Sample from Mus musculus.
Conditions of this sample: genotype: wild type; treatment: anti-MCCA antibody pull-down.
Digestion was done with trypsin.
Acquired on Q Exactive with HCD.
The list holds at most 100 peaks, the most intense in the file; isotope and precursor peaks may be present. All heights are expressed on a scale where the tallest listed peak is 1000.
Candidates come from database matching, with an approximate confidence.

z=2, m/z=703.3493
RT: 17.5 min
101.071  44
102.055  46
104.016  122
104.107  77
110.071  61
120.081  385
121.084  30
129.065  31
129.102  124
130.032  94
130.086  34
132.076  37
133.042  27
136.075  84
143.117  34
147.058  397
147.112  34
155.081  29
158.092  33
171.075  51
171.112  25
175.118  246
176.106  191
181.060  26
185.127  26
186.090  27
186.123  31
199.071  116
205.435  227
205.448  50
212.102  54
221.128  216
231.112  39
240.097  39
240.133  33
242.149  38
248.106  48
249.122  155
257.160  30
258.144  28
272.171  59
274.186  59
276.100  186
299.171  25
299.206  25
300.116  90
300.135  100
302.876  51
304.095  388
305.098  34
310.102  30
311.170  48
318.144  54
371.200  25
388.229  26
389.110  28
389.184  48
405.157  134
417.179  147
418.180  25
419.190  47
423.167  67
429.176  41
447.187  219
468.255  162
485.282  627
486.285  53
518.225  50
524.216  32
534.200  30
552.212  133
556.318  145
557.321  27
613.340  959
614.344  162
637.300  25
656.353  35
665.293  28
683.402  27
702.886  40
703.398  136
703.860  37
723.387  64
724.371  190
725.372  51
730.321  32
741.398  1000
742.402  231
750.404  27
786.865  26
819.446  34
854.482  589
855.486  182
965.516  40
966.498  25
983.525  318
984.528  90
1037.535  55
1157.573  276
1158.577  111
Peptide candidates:
#1 FTC[Propionamide]EIQGAPNVR: fairly confident
Monoisotopic mass: 1404.6820 Da
Precursor error: +1.5 ppm
Bonds covered: 10 of 11
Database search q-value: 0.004
Species: Mus musculus
Order not shown by the fragments: F1-T2
Explained peaks: {"175.118": "y1", "274.186": "y2", "388.229": "y3", "485.282": "y4", "556.318": "y5", "613.340": "y6", "741.398": "y7", "371.200": "y7^2+", "854.482": "y8", "983.525": "y9", "1157.573": "y10", "249.122": "b2", "423.167": "b3", "552.212": "b4", "665.293": "b5", "158.092": "y1-NH3", "257.160": "y2-NH3", "468.255": "y4-NH3", "724.371": "y7-NH3", "965.516": "y9-H2O", "966.498": "y9-NH3", "231.112": "b2-H2O", "405.157": "b3-H2O", "534.200": "b4-H2O", "221.128": "a2", "524.216": "a4", "637.300": "a5", "129.065": "internal GA", "212.102": "internal PN", "242.149": "internal IQ", "248.106": "internal TC[Propionamide]-CO", "276.100": "internal TC[Propionamide]", "299.171": "internal IQG", "304.095": "internal C[Propionamide]E", "311.170": "internal PNV", "417.179": "internal C[Propionamide]EI", "518.225": "internal TC[Propionamide]EI", "101.071": "imm(Q)", "102.055": "imm(E)", "120.081": "imm(F)", "121.084": "imm(F) isotope", "305.098": "internal C[Propionamide]E isotope", "418.180": "internal C[Propionamide]EI isotope", "486.285": "y4 isotope", "557.321": "y5 isotope", "614.344": "y6 isotope", "725.372": "y7-NH3 isotope", "742.402": "y7 isotope", "855.486": "y8 isotope", "984.528": "y9 isotope", "1158.577": "y10 isotope"}